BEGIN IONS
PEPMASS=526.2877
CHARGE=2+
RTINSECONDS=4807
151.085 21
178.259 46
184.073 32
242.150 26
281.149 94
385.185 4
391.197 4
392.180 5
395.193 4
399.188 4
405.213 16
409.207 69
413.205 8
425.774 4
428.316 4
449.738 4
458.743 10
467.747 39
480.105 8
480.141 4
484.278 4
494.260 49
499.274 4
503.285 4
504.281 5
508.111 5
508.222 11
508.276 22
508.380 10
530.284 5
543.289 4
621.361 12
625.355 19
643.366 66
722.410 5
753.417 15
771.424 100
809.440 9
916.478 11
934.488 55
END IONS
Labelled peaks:
ion	m/z
y2 +YV	281.149
y3 +Q	409.207
y5 +VL	621.361
y6 +T	722.410
y7 +S	809.440
b5	530.284
b6 +L	643.366
b7 +Q	771.424
b8 +Y	934.488
y3-H2O	391.197
y3-NH3	392.180
y4-H2O	504.281
b4-H2O	413.205
b6-H2O	625.355
b7-H2O	753.417
b8-H2O	916.478
internal LQ	242.150
internal LQY	405.213
Interpretation: EISTVLQYV
Posterior probability: 0.99
Mods: none | Calculated monoisotopic mass: 1050.5597 Da | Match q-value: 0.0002 | Source protein: Nuclear pore complex protein Nup205 (NUP205, Q92621) | Residues: 1258-1266 | Observed mass: 1050.561 Da | Stretches of unproven order: E1-I2

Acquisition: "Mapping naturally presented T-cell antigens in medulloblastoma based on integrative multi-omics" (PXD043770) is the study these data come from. The sample originates from Homo sapiens. Sample details: material: brain tumor tissue; clinical group: medulloblastoma; extract: HLA class I immunoprecipitation (W6/32). Enzyme: none (no digestion step). The instrument in this experiment was Orbitrap Fusion Lumos; ions were fragmented by CID.